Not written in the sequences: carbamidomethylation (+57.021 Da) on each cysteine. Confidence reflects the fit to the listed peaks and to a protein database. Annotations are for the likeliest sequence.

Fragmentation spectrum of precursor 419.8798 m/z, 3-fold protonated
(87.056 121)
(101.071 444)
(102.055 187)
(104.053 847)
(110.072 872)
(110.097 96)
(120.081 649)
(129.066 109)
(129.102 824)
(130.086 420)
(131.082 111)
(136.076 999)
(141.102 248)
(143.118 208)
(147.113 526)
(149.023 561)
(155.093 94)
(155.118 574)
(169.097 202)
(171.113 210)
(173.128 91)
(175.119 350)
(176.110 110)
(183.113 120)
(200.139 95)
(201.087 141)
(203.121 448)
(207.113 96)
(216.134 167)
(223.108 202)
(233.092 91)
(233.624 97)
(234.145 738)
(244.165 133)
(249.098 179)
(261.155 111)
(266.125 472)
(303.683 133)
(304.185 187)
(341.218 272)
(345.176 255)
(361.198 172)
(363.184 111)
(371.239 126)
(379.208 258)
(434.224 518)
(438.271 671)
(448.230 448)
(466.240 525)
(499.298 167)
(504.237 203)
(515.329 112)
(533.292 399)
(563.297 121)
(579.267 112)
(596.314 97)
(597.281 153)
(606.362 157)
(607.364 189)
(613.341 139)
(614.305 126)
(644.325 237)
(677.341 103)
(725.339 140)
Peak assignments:
| m/z | ion |
|---|---|
| 147.113 | y1 |
| 234.145 | y2 |
| 363.184 | y3 |
| 434.224 | y4 |
| 533.292 | y5 |
| 266.125 | b2 |
| 379.208 | b3 |
| 466.240 | b4 |
| 233.624 | b4++ |
| 597.281 | b5 |
| 725.339 | b6 |
| 448.230 | b8++ |
| 129.102 | y1-H2O |
| 130.086 | y1-NH3 |
| 216.134 | y2-H2O |
| 345.176 | y3-H2O |
| 644.325 | y6-NH3 |
| 249.098 | b2-NH3 |
| 361.198 | b3-H2O |
| 579.267 | b5-H2O |
| 504.237 | b9-NH3++ |
| 143.118 | VA-CO internal |
| 171.113 | VA internal |
| 201.087 | AE internal |
| 101.071 | Imm-Q |
| 102.055 | Imm-E |
| 104.053 | Imm-M |
| 110.072 | Imm-H |
Best candidate: HQISMQVAESK
Reliability: 99%
Formula: C52H88N16O18S; Calculated monoisotopic mass: 1256.6183 Da; Precursor error: -0.6 ppm; Cleavages seen: 9 of 10; Protein match: 1-acylglycerol-3-phosphate O-acyltransferase 3 (AGPAT3, A0A671XDA4); Location: 185-195; Taxon: Sparus aurata; Precursor neutral mass: 1256.618 Da; Order taken from the database: H1-Q2

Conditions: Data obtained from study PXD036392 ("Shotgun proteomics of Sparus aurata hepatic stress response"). The sample analysed here came from Sparus aurata. Sample details: material: liver; trial: overcrowding; time: 54 days. The proteins underwent trypsin digestion. The data come from Q Exactive.